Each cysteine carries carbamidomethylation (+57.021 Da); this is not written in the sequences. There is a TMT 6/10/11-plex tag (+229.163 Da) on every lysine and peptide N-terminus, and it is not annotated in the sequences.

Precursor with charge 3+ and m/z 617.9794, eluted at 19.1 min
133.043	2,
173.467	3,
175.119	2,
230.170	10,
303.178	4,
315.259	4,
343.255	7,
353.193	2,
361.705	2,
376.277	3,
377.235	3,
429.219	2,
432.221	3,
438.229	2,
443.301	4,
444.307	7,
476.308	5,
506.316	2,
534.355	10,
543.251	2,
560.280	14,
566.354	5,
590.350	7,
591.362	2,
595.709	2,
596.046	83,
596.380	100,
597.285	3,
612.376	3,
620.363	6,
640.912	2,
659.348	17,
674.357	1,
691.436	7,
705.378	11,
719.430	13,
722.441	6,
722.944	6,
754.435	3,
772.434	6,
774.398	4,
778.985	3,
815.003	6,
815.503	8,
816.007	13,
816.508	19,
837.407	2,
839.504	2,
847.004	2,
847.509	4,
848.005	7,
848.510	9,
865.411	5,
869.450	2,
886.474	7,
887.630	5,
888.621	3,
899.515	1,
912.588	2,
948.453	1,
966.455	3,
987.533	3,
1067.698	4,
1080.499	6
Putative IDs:
#1 FVNDCTNLVQEQR	secure
PTMs: only the fixed ones
Elemental formula: C75[13C]4H127N22[15N]O26S
Calculated mass: 1850.9148 Da
Protein's organism: Chlamydomonas reinhardtii
Measured neutral mass: 1850.916 Da
Residues whose order the peaks leave open: none
Peak annotations:
133.043	2 = Imm-C(cam),
173.467	3 = unknown,
175.119	2 = y1,
230.170	10 = whole tag,
303.178	4 = y2,
315.259	4 = unknown,
343.255	7 = unknown,
353.193	2 = unknown,
361.705	2 = unknown,
376.277	3 = unknown,
377.235	3 = b1,
429.219	2 = unknown,
432.221	3 = y3,
438.229	2 = unknown,
443.301	4 = unknown,
444.307	7 = unknown,
476.308	5 = b2,
506.316	2 = unknown,
534.355	10 = unknown,
543.251	2 = y4-NH3,
560.280	14 = y4,
566.354	5 = unknown,
590.350	7 = b3,
591.362	2 = unknown,
595.709	2 = unknown,
596.046	83 = unknown,
596.380	100 = unknown,
597.285	3 = unknown,
612.376	3 = unknown,
620.363	6 = unknown,
640.912	2 = unknown,
659.348	17 = y5,
674.357	1 = unknown,
691.436	7 = unknown,
705.378	11 = b4,
719.430	13 = unknown,
722.441	6 = unknown,
722.944	6 = unknown,
754.435	3 = unknown,
772.434	6 = y6,
774.398	4 = unknown,
778.985	3 = unknown,
815.003	6 = unknown,
815.503	8 = unknown,
816.007	13 = unknown,
816.508	19 = unknown,
837.407	2 = unknown,
839.504	2 = unknown,
847.004	2 = unknown,
847.509	4 = unknown,
848.005	7 = unknown,
848.510	9 = unknown,
865.411	5 = b5,
869.450	2 = y7-NH3,
886.474	7 = y7,
887.630	5 = unknown,
888.621	3 = unknown,
899.515	1 = unknown,
912.588	2 = unknown,
948.453	1 = b6-H2O,
966.455	3 = b6,
987.533	3 = unknown,
1067.698	4 = unknown,
1080.499	6 = b7

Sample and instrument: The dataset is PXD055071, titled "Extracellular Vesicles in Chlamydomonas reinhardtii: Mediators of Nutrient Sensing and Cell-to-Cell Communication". Material from Chlamydomonas reinhardtii was analysed. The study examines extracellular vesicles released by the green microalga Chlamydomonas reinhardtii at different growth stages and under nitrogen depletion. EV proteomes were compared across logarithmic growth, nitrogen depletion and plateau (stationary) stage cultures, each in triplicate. Cells grown in TAP or nitrogen-free TAP under continuous light at 25 °C; extracellular vesicles isolated from culture medium and proteins analysed by LC-MS/MS on an Orbitrap Fusion. Conditions of this sample: material: extracellular vesicles from culture medium. Digested with trypsin. Spectra were recorded on Orbitrap Fusion using HCD fragmentation.